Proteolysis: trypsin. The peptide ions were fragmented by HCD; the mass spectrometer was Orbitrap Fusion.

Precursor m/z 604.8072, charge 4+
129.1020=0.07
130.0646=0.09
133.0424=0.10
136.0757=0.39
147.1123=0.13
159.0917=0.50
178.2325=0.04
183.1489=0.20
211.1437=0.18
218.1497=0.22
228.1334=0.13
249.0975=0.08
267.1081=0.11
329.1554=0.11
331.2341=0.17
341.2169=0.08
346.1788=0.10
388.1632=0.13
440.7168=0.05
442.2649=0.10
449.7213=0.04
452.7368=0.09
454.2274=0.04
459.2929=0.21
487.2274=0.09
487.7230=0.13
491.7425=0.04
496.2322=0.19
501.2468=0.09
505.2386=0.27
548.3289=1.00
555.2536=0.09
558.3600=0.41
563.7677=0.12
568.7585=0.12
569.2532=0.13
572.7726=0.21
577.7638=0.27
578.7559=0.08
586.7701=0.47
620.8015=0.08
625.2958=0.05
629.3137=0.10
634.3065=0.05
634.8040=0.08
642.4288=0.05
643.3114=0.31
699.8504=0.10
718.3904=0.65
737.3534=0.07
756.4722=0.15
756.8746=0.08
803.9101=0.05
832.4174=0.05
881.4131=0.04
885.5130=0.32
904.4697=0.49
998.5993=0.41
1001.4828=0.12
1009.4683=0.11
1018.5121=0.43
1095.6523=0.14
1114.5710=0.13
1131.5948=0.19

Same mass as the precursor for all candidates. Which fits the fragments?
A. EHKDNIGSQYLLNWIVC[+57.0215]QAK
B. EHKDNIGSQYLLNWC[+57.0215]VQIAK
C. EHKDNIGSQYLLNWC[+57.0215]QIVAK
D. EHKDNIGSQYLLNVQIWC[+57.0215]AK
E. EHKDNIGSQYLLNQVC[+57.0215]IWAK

B = EHKDNIGSQYLLNWC[+57.0215]VQIAK. Totals of matched b and y ions: 16 for A, 19 for B, 17 for C, 15 for D and 15 for E.

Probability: 99%
Labelled peaks: 129.10 (y1-H2O) | 133.04 (imm C(cam)) | 136.08 (imm Y) | 147.11 (y1) | 159.09 (imm W) | 218.15 (y2) | 228.13 (internal NI) | 249.10 (b2-H2O) | 267.11 (b2) | 331.23 (y3) | 341.22 (internal LLN) | 388.16 (internal C[+57.0215]VQ) | 442.26 (y4-NH3) | 452.74 (y7²⁺) | 459.29 (y4) | 496.23 (b9-H2O²⁺) | 501.25 (y8-NH3²⁺) | 505.24 (b9²⁺) | 558.36 (y5) | 577.76 (b10-H2O²⁺) | 586.77 (b10²⁺) | 634.31 (b11-H2O²⁺) | 634.80 (b11-NH3²⁺) | 643.31 (b11²⁺) | 699.85 (b12²⁺) | 718.39 (y6) | 737.35 (b6) | 756.87 (b13²⁺) | 881.41 (b8) | 904.47 (y7) | 1001.48 (y8-NH3) | 1009.47 (b9) | 1018.51 (y8) | 1114.57 (y9-NH3) | 1131.59 (y9)